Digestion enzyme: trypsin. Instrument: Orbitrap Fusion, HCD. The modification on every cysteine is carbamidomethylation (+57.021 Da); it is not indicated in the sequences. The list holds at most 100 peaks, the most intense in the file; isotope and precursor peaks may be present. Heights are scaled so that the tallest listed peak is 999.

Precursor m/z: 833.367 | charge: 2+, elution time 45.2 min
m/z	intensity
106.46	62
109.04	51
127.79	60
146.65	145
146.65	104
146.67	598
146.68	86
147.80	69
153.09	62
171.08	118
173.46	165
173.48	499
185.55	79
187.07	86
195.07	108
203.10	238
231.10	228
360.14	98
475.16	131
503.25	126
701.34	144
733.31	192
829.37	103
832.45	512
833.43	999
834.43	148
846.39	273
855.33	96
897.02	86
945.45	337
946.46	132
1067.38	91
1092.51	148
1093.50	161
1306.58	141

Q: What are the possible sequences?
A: TEEDVM(ox)VLDDQNNK
Posterior probability: 99%

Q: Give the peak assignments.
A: a2 (203.10); b2 (231.10); b3 (360.14); b4 (475.16); y4 (503.25); y6 (733.31); y7-NH3 (829.37); y7 (846.39); y8 (945.45); y8 isotope (946.46); y9 (1092.51); y9 isotope (1093.50); y11 (1306.58)

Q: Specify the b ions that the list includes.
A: b2, b3 and b4.

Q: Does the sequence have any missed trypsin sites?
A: No.